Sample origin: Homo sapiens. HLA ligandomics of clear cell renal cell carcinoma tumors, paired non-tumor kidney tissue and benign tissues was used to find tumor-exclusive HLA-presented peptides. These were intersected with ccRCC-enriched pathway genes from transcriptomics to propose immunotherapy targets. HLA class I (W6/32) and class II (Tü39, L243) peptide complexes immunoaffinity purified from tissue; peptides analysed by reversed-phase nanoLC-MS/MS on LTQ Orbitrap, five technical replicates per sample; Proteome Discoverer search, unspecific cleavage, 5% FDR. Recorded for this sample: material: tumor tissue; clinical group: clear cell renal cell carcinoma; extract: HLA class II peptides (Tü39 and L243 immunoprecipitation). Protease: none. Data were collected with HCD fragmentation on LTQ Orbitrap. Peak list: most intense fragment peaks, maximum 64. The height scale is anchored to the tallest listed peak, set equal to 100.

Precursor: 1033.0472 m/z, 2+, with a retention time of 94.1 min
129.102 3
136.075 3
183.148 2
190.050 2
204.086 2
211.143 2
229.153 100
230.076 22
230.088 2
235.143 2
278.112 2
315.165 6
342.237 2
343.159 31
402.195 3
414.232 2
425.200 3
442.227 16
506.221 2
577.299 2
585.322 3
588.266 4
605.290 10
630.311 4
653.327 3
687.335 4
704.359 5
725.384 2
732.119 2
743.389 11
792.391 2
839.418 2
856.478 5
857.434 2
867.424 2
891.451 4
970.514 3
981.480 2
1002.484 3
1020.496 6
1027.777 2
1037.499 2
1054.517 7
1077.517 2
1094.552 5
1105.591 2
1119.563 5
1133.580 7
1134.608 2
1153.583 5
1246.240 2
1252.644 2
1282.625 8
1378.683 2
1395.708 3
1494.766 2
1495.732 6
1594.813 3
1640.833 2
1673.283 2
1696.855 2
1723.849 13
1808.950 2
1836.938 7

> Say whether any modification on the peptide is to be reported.
No.

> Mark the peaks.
{"y2 +PL": 229.153, "y3 +I": 342.237, "b2 +DN": 230.076, "b3 +L": 343.159, "b4 +V": 442.227, "b5 +Y": 605.290, "b6 +V": 704.359, "b7 +Y": 867.424, "b9 +NL": 1094.552, "b13": 1495.732, "b14 +V": 1594.813, "b15 +E": 1723.849, "b16 +I": 1836.938, "y2-H2O": 211.143, "b4-NH3": 425.200, "b5-NH3": 588.266, "b6-NH3": 687.335, "b9-NH3": 1077.517, "a3": 315.165, "a4": 414.232, "a5": 577.299, "internal-YN": 278.112, "internal-GTKD": 402.195, "immonium Y": 136.075}

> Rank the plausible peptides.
{"DNLVYVYNLGTKDVEIPL": 0.99}

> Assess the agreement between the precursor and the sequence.
Referenced to the computed m/z of 1033.0462, the error is +0.9 ppm.

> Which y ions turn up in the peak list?
y2 and y3.